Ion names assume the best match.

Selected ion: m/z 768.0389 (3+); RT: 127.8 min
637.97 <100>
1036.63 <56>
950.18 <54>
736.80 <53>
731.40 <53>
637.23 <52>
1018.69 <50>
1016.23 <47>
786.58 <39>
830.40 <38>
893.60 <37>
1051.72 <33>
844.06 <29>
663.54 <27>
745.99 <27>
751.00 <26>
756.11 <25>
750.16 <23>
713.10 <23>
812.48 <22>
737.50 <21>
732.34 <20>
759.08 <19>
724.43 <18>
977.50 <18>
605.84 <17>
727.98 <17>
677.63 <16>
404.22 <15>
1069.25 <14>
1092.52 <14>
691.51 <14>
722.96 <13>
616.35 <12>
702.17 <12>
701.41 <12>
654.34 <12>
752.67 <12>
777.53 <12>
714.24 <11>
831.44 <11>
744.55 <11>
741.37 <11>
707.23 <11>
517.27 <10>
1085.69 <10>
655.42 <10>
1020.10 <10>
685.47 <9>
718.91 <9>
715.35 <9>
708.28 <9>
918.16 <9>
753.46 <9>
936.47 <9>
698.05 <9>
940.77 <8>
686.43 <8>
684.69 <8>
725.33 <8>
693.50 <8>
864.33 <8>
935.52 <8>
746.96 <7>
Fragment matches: 404.22 -> y3 | 517.27 -> y4 | 605.84 -> b12 2+ | 616.35 -> y5 | 663.54 -> b13 2+ | 731.40 -> y6 | 732.34 -> y6 isotope | 736.80 -> b14 2+ | 745.99 -> y13 2+ | 786.58 -> b15 2+ | 812.48 -> b8 | 830.40 -> y7 | 831.44 -> y7 isotope | 844.06 -> b16 2+ | 893.60 -> b17 2+ | 950.18 -> b18 2+ | 977.50 -> y8 | 1016.23 -> y18 2+ | 1018.69 -> b19 2+ | 1051.72 -> y19 2+ | 1069.25 -> b20 2+ | 1092.52 -> y9
First choice: AEAPSRLSPDDADFVDVLHTF [high, 99%]
Modifications: none | Chemical formula: C102H152N26O35 | Calculated monoisotopic mass: 2301.0913 Da | Precursor error: +1.5 ppm | Matched intensity: 48% | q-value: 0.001 | Source protein: Lipoprotein lipase (LPL, P06858) | Protein's organism: Homo sapiens | Measured neutral mass: 2301.095 Da | Order not fixed by the main ion series: A1-E2, P4-S8, P9-A12

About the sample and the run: Sample species: Homo sapiens. The proteins were cleaved with chymotrypsin. Fragmentation = CID. Fragment m/z values are accurate only to about 0.5.